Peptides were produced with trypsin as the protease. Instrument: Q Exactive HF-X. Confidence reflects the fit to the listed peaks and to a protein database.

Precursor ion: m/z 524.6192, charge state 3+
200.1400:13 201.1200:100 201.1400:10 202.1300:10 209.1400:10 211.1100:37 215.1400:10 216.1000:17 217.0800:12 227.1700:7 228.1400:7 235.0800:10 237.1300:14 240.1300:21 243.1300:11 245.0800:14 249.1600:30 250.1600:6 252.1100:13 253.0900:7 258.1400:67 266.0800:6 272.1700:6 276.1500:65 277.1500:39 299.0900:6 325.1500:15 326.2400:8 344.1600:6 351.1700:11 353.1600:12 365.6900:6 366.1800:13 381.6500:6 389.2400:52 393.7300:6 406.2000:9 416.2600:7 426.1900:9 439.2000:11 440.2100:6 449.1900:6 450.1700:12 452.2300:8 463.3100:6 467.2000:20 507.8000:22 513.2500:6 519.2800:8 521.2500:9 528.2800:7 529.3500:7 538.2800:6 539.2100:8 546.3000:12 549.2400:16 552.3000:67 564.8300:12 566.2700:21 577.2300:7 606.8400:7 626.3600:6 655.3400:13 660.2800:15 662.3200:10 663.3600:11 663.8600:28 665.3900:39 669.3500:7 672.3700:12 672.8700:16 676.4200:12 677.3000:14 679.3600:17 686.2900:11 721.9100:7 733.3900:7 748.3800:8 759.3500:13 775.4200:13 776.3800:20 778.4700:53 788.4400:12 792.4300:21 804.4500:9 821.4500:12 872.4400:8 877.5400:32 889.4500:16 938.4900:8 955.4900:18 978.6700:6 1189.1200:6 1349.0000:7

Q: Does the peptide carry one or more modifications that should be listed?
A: None to report.

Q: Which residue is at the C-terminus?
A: K, that is, lysine.

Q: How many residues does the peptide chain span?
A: Number of residues: 13.

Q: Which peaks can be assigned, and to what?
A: 201.1200 a(2) | 211.1100 b(2)-18 | 216.1000 int. NT | 252.1100 int. NH | 258.1400 y(2)-18 | 276.1500 y(2) | 325.1500 b(3)-18 | 353.1600 int. TNH | 389.2400 y(3) | 406.2000 int. YIE | 426.1900 b(4)-18 | 467.2000 int. NTNH | 507.8000 y(8)^2+ | 519.2800 int. IYIE | 552.3000 y(4) | 564.8300 y(9)^2+ | 606.8400 y(10)-17^2+ | 663.3600 y(11)-18^2+ | 663.8600 y(11)-17^2+ | 665.3900 y(5) | 672.3700 y(11)^2+ | 672.8700 y(11)^2+ 13C | 677.3000 b(6)-18 | 721.9100 y(12)^2+ | 776.3800 b(7)-18 | 778.4700 y(6) | 877.5400 y(7) | 889.4500 b(8)-18

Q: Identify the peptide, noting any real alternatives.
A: EVNTNHVLIYIEK [0.99]

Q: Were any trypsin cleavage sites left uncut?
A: None.

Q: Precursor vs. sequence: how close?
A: From the calculated m/z, 524.6191, an error of +0.2 ppm follows.

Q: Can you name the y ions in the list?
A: y2, y3, y4, y5, y6, y7, y8, y9, y11 and y12.

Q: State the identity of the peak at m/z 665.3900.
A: mz=665.3900; ion=y(5); description=the last 5 residues (IYIEK), charge 1+